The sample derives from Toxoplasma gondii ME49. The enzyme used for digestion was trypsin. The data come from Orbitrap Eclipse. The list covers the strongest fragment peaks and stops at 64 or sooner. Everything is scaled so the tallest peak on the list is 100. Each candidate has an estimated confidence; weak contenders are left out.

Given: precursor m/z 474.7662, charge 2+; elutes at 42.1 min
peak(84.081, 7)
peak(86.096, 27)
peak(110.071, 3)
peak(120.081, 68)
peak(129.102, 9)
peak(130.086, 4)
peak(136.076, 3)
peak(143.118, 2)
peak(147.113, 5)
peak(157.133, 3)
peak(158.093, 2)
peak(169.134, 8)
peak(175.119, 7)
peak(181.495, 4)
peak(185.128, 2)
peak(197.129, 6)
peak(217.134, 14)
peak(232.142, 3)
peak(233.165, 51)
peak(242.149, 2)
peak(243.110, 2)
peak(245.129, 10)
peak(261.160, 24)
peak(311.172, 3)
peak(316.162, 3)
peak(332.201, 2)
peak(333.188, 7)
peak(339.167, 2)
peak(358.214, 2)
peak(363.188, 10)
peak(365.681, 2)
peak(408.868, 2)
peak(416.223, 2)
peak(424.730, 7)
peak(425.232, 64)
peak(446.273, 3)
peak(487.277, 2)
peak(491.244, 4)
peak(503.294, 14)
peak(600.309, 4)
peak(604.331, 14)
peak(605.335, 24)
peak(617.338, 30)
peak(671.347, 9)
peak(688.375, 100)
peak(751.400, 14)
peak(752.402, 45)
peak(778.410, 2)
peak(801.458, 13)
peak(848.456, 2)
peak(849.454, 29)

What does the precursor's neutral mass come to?
It comes to 947.518 Da, via (m/z − 1.00728) × 2.

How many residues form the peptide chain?
Residues: 9.

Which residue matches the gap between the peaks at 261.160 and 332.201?
The distance between the peaks is 71.041, which fits the residue mass of alanine (A), 71.037.

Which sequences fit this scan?
FLANGLTGR
Conf.: firm

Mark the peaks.
mz,ion
688.375,y7
120.081,imm(F)
233.165,a2
617.338,y6
86.096,imm(L/I)
261.160,b2
503.294,y5
801.458,y8
671.347,y7-NH3
175.119,y1
333.188,y3
600.309,y6-NH3
316.162,y3-NH3
157.133,LA-CO internal
232.142,y2
446.273,y4
185.128,LA internal
332.201,b3
243.110,ANG internal
158.093,y1-NH3
Further peaks fit a co-eluting peptide: VPFLQSEK (2+, m/z 474.26): y1 147.113, b2 197.129, y3 363.188, y4 491.244, y5 604.331, y6 751.400, y7 848.456